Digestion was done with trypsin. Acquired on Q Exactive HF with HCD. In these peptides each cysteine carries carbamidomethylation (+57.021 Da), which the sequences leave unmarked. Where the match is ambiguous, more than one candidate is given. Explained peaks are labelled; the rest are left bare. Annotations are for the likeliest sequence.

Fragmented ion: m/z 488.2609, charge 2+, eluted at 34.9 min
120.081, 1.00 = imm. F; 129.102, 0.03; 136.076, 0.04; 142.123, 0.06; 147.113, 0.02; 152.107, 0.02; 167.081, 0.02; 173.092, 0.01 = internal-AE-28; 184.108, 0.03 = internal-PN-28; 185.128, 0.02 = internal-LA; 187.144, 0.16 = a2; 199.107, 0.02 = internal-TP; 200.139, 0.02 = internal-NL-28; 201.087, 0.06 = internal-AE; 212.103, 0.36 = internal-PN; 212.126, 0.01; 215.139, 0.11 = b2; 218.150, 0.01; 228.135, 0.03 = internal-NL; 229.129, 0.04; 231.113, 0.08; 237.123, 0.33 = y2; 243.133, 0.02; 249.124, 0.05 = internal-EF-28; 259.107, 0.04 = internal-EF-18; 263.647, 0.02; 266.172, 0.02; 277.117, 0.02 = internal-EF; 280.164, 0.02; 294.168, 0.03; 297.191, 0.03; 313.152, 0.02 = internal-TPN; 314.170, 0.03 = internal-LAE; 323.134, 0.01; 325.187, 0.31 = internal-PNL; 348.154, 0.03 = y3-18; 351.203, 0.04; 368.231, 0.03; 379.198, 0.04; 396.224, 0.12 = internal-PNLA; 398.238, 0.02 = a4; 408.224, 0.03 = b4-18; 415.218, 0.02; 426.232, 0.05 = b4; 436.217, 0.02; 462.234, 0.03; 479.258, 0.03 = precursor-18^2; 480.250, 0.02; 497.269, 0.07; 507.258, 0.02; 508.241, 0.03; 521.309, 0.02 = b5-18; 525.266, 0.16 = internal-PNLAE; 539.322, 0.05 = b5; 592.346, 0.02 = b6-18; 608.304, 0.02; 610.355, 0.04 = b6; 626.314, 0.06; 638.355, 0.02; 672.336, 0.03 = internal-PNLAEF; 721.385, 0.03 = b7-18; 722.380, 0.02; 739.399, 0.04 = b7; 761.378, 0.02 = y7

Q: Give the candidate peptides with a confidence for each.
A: ITPNLAEFA
ID confidence: 98%
Alternative assignments: -

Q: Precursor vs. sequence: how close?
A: That is an error of -0.1 ppm, since the calculated m/z is 488.2609.

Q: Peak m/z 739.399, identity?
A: The peak at m/z 739.399 belongs to b7, i.e. the first 7 residues (ITPNLAE), charge 1+.